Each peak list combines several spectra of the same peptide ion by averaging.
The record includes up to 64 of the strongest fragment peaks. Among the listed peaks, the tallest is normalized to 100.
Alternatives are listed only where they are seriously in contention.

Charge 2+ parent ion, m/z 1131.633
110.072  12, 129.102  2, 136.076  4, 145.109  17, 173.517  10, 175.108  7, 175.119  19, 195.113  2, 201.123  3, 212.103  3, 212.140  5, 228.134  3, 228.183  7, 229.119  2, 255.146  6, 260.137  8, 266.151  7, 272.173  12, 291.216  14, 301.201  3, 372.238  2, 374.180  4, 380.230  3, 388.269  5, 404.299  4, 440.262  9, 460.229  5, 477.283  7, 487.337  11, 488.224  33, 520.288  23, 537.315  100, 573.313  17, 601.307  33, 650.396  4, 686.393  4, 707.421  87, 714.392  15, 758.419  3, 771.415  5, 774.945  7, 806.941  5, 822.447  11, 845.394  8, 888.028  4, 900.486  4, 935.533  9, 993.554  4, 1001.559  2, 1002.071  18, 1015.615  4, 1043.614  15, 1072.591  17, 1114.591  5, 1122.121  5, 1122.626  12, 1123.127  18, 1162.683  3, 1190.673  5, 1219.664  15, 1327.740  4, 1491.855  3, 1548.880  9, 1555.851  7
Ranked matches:
#1 [iTRAQ4plex]-DNNLLGK[iTRAQ4plex]FHLDGIPPAPR: 0.99
PTMs: an iTRAQ 4-plex tag on the N-terminus and an iTRAQ 4-plex tag on K7
Molecular formula: C97[13C]6H164N28[15N]2O27
Calculated mass: 2261.2524 Da
Share of listed intensity explained: 84%
Residues the ladder does not order: P15-A16
Peak labels: 110.072 [imm H]; 145.109 [tag ion]; 175.119 [y1]; 195.113 [internal-PP]; 201.123 [internal-LD-CO]; 228.134 [internal-NL]; 229.119 [internal-LD]; 255.146 [y2-NH3]; 260.137 [b1]; 266.151 [internal-PPA]; 272.173 [y2]; 374.180 [b2]; 440.262 [y4]; 460.229 [a3]; 488.224 [b3]; 520.288 [y5-NH3]; 537.315 [y5]; 573.313 [a4]; 601.307 [b4]; 650.396 [y6]; 686.393 [a5]; 707.421 [y7]; 714.392 [b5]; 771.415 [b6]; 774.945 [y13++]; 806.941 [b12++]; 822.447 [y8]; 888.028 [y15++]; 935.533 [y9]; 993.554 [y17-NH3++]; 1002.071 [y17++]; 1015.615 [a7]; 1043.614 [b7]; 1072.591 [y10]; 1122.626 [p-H2O++]; 1123.127 [p-NH3++]; 1162.683 [a8]; 1190.673 [b8]; 1219.664 [y11]; 1327.740 [b9]; 1491.855 [y12]; 1548.880 [y13]; 1555.851 [b11]

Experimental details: Source species: Plasmodium falciparum. Fragmentation | HCD.